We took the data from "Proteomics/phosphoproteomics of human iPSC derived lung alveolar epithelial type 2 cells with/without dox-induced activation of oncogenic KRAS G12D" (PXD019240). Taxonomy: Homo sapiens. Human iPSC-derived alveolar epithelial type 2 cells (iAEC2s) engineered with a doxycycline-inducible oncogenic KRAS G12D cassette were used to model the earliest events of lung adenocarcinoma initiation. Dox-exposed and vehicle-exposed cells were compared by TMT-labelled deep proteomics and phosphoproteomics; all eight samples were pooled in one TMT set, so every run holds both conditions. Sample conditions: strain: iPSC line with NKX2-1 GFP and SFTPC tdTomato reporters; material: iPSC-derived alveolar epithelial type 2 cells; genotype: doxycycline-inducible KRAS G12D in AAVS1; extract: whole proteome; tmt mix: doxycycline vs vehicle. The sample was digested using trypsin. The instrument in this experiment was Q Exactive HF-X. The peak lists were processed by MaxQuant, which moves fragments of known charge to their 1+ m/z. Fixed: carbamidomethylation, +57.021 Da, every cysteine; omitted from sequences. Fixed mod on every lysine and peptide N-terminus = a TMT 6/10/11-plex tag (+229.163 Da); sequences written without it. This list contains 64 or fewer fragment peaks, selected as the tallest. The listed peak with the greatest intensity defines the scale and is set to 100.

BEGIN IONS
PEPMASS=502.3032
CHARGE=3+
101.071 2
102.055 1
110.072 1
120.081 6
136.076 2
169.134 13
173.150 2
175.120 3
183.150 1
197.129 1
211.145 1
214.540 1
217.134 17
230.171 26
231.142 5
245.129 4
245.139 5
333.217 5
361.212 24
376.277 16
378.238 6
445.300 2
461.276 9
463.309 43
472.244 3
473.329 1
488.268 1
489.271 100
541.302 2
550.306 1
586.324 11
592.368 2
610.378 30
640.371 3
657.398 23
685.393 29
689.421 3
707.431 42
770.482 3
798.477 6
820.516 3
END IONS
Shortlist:
1. MQPVLPFSK (99%)
Mods: only the fixed ones
Matched intensity: 92%
Backbone bonds with an ion: 8 of 8
Source protein: Spastin (SPAST, Q9UBP0)
Protein's organism: Homo sapiens
Precursor neutral mass: 1503.888 Da
Residues whose order the peaks leave open: none
Matched peaks:
489.271  b2
463.309  y2
707.431  y4
610.378  y3
685.393  b4
230.171  intact tag
361.212  b1
657.398  a4
217.134  int(PF-CO)
376.277  y1
169.134  int(PV-CO)
586.324  b3
461.276  a2
120.081  imm F
798.477  b5
333.217  a1
245.129  int(PF)
770.482  a5
820.516  y5
689.421  y4-H2O
472.244  b2-NH3
592.368  y3-H2O
101.071  imm Q
445.300  y2-H2O
183.150  int(LP-CO)
211.145  int(LP)
197.129  int(PV)